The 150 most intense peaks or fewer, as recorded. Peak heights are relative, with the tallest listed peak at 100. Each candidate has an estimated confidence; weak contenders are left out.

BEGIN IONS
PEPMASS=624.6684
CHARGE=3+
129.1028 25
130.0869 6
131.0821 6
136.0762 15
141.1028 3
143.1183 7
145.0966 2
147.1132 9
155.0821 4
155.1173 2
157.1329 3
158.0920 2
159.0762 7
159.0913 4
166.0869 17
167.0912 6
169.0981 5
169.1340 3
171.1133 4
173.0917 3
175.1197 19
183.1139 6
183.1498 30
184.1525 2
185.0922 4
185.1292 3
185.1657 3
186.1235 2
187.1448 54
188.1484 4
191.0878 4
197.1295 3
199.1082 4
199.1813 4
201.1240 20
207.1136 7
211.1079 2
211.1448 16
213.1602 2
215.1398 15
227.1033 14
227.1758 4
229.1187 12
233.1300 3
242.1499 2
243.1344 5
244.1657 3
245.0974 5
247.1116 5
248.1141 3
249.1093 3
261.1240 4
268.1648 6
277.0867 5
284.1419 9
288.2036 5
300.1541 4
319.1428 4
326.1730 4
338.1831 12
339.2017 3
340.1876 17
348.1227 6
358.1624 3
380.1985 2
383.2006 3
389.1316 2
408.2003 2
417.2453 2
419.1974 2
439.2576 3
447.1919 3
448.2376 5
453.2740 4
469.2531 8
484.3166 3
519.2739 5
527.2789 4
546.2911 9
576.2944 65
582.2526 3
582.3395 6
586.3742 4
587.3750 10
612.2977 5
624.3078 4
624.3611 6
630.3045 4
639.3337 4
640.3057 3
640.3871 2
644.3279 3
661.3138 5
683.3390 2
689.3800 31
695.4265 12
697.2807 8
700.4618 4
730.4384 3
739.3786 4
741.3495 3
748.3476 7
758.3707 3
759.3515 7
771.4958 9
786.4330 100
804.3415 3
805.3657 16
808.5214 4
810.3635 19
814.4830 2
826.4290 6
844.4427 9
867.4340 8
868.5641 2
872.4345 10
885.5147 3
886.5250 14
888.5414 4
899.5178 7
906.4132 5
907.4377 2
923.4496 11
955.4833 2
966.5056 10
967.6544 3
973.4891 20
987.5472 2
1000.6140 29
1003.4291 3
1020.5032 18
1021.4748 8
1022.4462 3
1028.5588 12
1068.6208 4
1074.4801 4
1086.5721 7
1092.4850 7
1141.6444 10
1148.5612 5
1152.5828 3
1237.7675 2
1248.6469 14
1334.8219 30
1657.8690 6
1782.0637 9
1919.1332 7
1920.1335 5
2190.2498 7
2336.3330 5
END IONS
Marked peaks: 175.1197 y1 +R, 448.2376 y3 +LC[Carbamidomethyl], 519.2739 y4 +A, 576.2944 y5 +G, 689.3800 y6 +L, 786.4330 y7 +P, 899.5178 y8 +I, 1028.5588 y9 +E, 1141.6444 y10 +L, 1657.8690 y15, 215.1398 b2 +TL, 844.4427 b8, 973.4891 b9 +E, 1086.5721 b10 +I, 158.0920 y1-NH3, 197.1295 b2-H2O, 826.4290 b8-H2O, 955.4833 b9-H2O, 187.1448 a2, 242.1499 int. LGA, 268.1648 int. PLG, 339.2017 int. PLGA, 340.1876 int. EIP, 389.1316 int. DDGT, 453.2740 int. LEIP, 484.3166 int. KLEI, 188.1484 a2 M+1
Peptide call: TLDDGTKLEIPLGALC[Carbamidomethyl]R
P(correct): 98%
Mods: carbamidomethylation on C16
Chemical formula: C80H138N22O27S
Mass error: +0.6 ppm
Intensity explained: 35%
Cleavages seen: 10 of 16
Residues the ladder does not order: T1-L2, D3-K7, L15-C16

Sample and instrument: organism=Streptomyces rimosus subsp. rimosus. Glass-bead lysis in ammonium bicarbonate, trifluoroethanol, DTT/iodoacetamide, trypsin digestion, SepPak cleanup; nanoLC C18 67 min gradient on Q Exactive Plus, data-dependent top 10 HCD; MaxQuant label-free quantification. The sample: material: cells. Proteins were cut into peptides with trypsin. These are deconvoluted peaks, so an ion of higher charge, the precursor included, can appear at its 1+ m/z.